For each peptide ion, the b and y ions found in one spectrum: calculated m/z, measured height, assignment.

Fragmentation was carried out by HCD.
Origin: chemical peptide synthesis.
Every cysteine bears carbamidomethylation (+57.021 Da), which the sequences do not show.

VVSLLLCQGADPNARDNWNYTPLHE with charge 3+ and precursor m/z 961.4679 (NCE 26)
- 199.144 | 24 (b(2))
- 285.119 | 24 (y(2))
- 286.176 | 19 (b(3))
- 399.260 | 16 (b(4))
- 495.256 | 39 (y(4))
- 512.344 | 29 (b(5))
- 596.304 | 12 (y(5))
- 625.428 | 12 (b(6))
- 722.834 | 2 (y(11)^2)
- 758.352 | 7 (y(12)^2)
- 759.367 | 5 (y(6))
- 785.459 | 4 (b(7))
- 863.900 | 79 (y(14)^2)
- 873.410 | 5 (y(7))
- 913.518 | 3 (b(8))
- 921.414 | 18 (y(15)^2)
- 956.932 | 13 (y(16)^2)
- 970.539 | 3 (b(9))
- 985.443 | 65 (y(17)^2)
- 1049.472 | 31 (y(18)^2)
- 1059.489 | 2 (y(8))
- 1129.488 | 100 (y(19)^2)
- 1173.532 | 4 (y(9))
- 1186.030 | 84 (y(20)^2)
- 1242.572 | 41 (y(21)^2)
- 1299.114 | 7 (y(22)^2)
- 1342.630 | 35 (y(23)^2)
- 1392.164 | 3 (y(24)^2)
- 1726.793 | 14 (y(14))

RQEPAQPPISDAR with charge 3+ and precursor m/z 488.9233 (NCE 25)
- 175.119 | 1 (y(1))
- 181.095 | 1 (y(3)^2)
- 207.608 | 1 (b(3)^2)
- 246.156 | 13 (y(2))
- 256.135 | 13 (b(4)^2)
- 285.167 | 1 (b(2))
- 291.653 | 10 (b(5)^2)
- 329.680 | 8 (y(6)^2)
- 355.683 | 7 (b(6)^2)
- 361.183 | 1 (y(3))
- 378.206 | 100 (y(7)^2)
- 404.209 | 2 (b(7)^2)
- 414.210 | 20 (b(3))
- 448.215 | 5 (y(4))
- 452.735 | 1 (b(8)^2)
- 511.262 | 5 (b(4))
- 526.280 | 1 (y(10)^2)
- 552.793 | 1 (b(10)^2)
- 561.299 | 4 (y(5))
- 582.299 | 33 (b(5))
- 658.352 | 30 (y(6))
- 710.358 | 64 (b(6))
- 755.405 | 58 (y(7))
- 807.411 | 1 (b(7))
- 883.463 | 1 (y(8))
- 954.500 | 1 (y(9))

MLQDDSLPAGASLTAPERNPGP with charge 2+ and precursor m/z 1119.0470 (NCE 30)
- 173.092 | 5 (y(2))
- 245.132 | 5 (b(2))
- 270.145 | 12 (y(3))
- 373.190 | 8 (b(3))
- 488.217 | 5 (b(4))
- 540.289 | 4 (y(5))
- 603.244 | 5 (b(5))
- 669.331 | 5 (y(6))
- 669.344 | 5 (y(14)^2)
- 690.276 | 4 (b(6))
- 766.384 | 40 (y(7))
- 803.360 | 3 (b(7))
- 837.421 | 14 (y(8))
- 938.469 | 15 (y(9))
- 1051.553 | 7 (y(10))
- 1053.527 | 4 (y(21)^2)
- 1138.585 | 15 (y(11))
- 1209.622 | 4 (y(12))
- 1266.644 | 17 (y(13))
- 1337.681 | 7 (y(14))
- 1434.734 | 100 (y(15))
- 1547.818 | 6 (y(16))
- 1967.949 | 6 (b(19))

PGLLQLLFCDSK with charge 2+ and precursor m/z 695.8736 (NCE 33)
- 147.113 | 17 (y(1))
- 155.081 | 69 (b(2))
- 234.145 | 47 (y(2))
- 268.166 | 100 (b(3))
- 349.172 | 12 (y(3))
- 381.250 | 30 (b(4))
- 509.202 | 35 (y(4))
- 509.308 | 27 (b(5))
- 622.392 | 21 (b(6))
- 656.271 | 39 (y(5))
- 769.355 | 41 (y(6))
- 882.439 | 49 (y(7))
- 1010.498 | 34 (y(8))
- 1123.582 | 47 (y(9))
- 1157.602 | 16 (b(10))
- 1293.687 | 18 (y(11))

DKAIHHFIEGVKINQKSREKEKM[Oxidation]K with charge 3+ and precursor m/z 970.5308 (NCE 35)
- 147.113 | 16 (y(1))
- 244.129 | 35 (b(2))
- 294.148 | 49 (y(2))
- 315.166 | 67 (b(3))
- 422.243 | 19 (y(3))
- 428.250 | 24 (b(4))
- 565.309 | 100 (b(5))
- 702.368 | 47 (b(6))
- 849.437 | 30 (b(7))
- 962.521 | 28 (b(8))
- 964.524 | 23 (y(7))
- 974.536 | 10 (y(16)^2)
- 1031.078 | 16 (y(17)^2)
- 1091.563 | 14 (b(9))
- 1104.612 | 37 (y(18)^2)
- 1173.142 | 45 (y(19)^2)
- 1180.153 | 14 (b(20)^2)
- 1241.671 | 16 (y(20)^2)
- 1308.722 | 14 (b(22)^2)

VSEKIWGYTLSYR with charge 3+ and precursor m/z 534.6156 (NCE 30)
- 175.119 | 17 (y(1))
- 187.108 | 20 (b(2))
- 269.653 | 6 (y(4)^2)
- 316.150 | 2 (b(3))
- 320.177 | 3 (y(5)^2)
- 338.182 | 13 (y(2))
- 400.719 | 3 (b(7)^2)
- 401.708 | 3 (y(6)^2)
- 425.214 | 99 (y(3))
- 444.245 | 5 (b(4))
- 482.250 | 3 (b(8)^2)
- 523.259 | 2 (y(8)^2)
- 532.774 | 3 (b(9)^2)
- 538.298 | 91 (y(4))
- 557.329 | 13 (b(5))
- 639.346 | 100 (y(5))
- 643.848 | 23 (y(10)^2)
- 708.370 | 15 (y(11)^2)
- 751.886 | 50 (y(12)^2)
- 800.430 | 34 (b(7))
- 802.409 | 17 (y(6))
- 859.431 | 50 (y(7))
- 963.493 | 17 (b(8))
- 1045.510 | 70 (y(8))
- 1064.541 | 7 (b(9))
- 1158.594 | 25 (y(9))

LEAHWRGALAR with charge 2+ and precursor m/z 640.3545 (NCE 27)
- 175.119 | 23 (y(1))
- 243.134 | 2 (b(2))
- 415.243 | 2 (y(7)^2)
- 451.230 | 4 (b(4))
- 461.238 | 2 (b(8)^2)
- 483.773 | 4 (y(8)^2)
- 487.299 | 7 (y(5))
- 517.780 | 3 (b(9)^2)
- 519.291 | 100 (y(9)^2)
- 553.299 | 3 (b(10)^2)
- 637.309 | 3 (b(5))
- 793.410 | 3 (b(6))
- 829.479 | 2 (y(7))
- 1105.590 | 19 (b(10))

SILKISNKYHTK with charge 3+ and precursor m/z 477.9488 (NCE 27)
- 147.113 | 4 (y(1))
- 201.123 | 19 (b(2))
- 248.160 | 7 (y(2))
- 274.645 | 2 (y(4)^2)
- 314.207 | 2 (b(3))
- 338.692 | 2 (y(5)^2)
- 385.219 | 6 (y(3))
- 395.714 | 1 (y(6)^2)
- 439.230 | 2 (y(7)^2)
- 442.302 | 2 (b(4))
- 495.772 | 11 (y(8)^2)
- 524.313 | 1 (b(9)^2)
- 548.283 | 11 (y(4))
- 555.386 | 2 (b(5))
- 559.819 | 23 (y(9)^2)
- 592.843 | 4 (b(10)^2)
- 616.362 | 100 (y(10)^2)
- 642.419 | 1 (b(6))
- 643.367 | 3 (b(11)^2)
- 672.904 | 4 (y(11)^2)
- 676.378 | 3 (y(5))
- 790.421 | 2 (y(6))
- 877.453 | 11 (y(7))
- 884.556 | 1 (b(8))
- 990.537 | 13 (y(8))